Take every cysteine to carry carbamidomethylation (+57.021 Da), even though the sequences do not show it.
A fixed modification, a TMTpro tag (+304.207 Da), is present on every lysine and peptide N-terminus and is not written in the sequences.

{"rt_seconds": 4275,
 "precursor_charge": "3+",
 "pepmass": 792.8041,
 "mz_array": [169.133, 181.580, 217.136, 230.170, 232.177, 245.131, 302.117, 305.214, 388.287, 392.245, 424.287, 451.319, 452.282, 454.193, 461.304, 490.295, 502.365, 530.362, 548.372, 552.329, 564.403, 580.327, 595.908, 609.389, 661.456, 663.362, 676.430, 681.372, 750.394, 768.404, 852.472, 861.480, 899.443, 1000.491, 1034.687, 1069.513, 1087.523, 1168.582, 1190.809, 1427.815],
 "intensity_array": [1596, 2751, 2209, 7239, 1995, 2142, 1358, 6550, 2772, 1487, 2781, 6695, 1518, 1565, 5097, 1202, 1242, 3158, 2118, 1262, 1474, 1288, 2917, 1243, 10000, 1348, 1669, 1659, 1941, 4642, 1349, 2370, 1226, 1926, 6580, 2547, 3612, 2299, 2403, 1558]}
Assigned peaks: 451.319 is y1 +K, 564.403 is y2 +L, 661.456 is y3 +P, 1190.809 is y5 +PK, 595.908 is y5++, 392.245 is b1 +S, 580.327 is b3 +ST, 681.372 is b4 +T, 768.404 is b5 +S, 899.443 is b6 +M, 1000.491 is b7 +T, 1087.523 is b8 +S, 663.362 is b4-H2O, 750.394 is b5-H2O, 1069.513 is b8-H2O, 1168.582 is b9-H2O, 552.329 is a3, 502.365 is int(PK-CO), 530.362 is int(PK), 305.214 is tag ion
Best candidate: SSTTSMTSVPKPLK 0.99
Bonds covered: 11 of 13
Protein: 26S proteasome non-ATPase regulatory subunit 2 (Psmd2, Q8VDM4)

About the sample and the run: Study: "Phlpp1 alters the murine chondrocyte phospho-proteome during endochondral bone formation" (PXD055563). Biological source: Mus musculus. Recorded for this sample: material: chondrocytes; extract: total protein (unenriched); fraction: 06. Digestion protease: trypsin. Instrument | Orbitrap Fusion Lumos.